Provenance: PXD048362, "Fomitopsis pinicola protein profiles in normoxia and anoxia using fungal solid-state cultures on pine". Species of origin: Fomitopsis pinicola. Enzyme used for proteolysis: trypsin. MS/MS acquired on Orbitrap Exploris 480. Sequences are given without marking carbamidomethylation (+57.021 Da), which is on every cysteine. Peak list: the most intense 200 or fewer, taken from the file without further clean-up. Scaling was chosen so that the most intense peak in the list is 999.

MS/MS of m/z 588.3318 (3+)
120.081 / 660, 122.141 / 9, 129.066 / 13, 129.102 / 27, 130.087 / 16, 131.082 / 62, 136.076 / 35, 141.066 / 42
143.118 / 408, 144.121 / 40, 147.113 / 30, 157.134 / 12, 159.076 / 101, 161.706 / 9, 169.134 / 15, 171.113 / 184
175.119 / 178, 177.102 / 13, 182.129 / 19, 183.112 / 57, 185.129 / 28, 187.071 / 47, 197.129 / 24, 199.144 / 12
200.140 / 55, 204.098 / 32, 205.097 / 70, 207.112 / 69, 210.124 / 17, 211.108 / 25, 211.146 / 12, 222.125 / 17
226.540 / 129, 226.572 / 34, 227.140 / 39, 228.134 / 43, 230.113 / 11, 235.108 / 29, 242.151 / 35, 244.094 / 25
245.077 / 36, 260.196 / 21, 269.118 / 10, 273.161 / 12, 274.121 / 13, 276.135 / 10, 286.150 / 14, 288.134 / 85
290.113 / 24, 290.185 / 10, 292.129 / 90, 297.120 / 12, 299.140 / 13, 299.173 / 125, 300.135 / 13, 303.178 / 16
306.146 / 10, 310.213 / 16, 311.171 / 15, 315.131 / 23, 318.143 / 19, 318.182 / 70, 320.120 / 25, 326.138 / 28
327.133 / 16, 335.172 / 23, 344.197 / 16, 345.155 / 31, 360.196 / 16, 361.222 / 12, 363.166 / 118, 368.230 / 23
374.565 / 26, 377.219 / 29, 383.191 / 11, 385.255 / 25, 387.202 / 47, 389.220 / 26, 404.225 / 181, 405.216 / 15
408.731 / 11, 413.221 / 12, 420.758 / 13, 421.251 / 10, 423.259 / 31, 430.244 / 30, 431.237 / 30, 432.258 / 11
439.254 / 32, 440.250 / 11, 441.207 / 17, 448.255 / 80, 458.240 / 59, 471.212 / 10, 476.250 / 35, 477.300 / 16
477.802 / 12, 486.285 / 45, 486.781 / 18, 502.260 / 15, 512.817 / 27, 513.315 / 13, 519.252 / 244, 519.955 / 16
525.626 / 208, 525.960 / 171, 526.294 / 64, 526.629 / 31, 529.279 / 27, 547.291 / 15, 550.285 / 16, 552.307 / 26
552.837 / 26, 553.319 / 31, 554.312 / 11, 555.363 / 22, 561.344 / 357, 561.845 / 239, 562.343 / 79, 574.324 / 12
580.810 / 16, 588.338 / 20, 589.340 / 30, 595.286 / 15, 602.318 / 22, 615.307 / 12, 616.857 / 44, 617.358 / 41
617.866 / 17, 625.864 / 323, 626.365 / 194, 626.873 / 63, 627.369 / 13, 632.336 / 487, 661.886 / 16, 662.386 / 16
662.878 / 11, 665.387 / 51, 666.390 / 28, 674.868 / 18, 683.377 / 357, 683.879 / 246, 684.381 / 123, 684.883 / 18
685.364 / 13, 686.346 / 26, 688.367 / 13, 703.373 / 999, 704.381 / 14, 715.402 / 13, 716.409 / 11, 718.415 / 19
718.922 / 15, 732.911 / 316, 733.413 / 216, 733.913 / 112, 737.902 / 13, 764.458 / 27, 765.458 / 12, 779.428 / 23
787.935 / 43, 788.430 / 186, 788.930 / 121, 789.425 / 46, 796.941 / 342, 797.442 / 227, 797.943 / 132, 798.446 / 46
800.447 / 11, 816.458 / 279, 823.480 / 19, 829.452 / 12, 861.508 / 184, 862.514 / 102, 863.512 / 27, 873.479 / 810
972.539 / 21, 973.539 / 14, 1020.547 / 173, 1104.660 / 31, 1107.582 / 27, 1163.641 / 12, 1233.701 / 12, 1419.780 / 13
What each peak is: 175.119 is y1 +R; 385.255 is y3 +PL; 555.363 is y5 +GL; 420.758 is y7(2+) +RE; 477.300 is y8(2+) +L; 512.817 is y9(2+) +A; 561.344 is y10(2+) +P; 625.864 is y11(2+) +E; 683.377 is y12(2+) +D; 732.911 is y13(2+) +V; 796.941 is y14(2+) +Q; 171.113 is b2 +AV; 299.173 is b3 +Q; 368.230 is y3-17; 823.480 is y7-17; 1104.660 is y10-17; 1233.701 is y11-17; 616.857 is y11-18(2+); 674.868 is y12-17(2+); 787.935 is y14-18(2+); 788.430 is y14-17(2+); 143.118 is a2; 144.121 is a2+i; 477.802 is y8(2+)+i; 513.315 is y9(2+)+i; 561.845 is y10(2+)+i; 562.343 is y10(2+)+2i; 617.358 is y11-18(2+)+i; 626.365 is y11(2+)+i; 683.879 is y12(2+)+i; 684.381 is y12(2+)+2i; 684.883 is y12(2+)+3i; 733.413 is y13(2+)+i; 733.913 is y13(2+)+2i; 788.930 is y14-17(2+)+i; 789.425 is y14-17(2+)+2i; 797.442 is y14(2+)+i; 797.943 is y14(2+)+2i; 798.446 is y14(2+)+3i
Rank 1: AVQVDEPALREGLPLR
Estimated probability: 0.99
Modified residues: none | Chemical formula: C77H131N23O24 | Calculated mass: 1761.9737 Da | Precursor neutral mass: 1761.974 Da | Stretches of unproven order: A1-V2, R10-E11, G12-L13, P14-L15
Probable second peptide in the scan: ADQPVIEYLK [z=2] - 147.113 is y1; 187.071 is b2; 260.196 is y2; 315.131 is b3; 423.259 is y3; 552.307 is y4; 665.387 is y5; 764.458 is y6; 861.508 is y7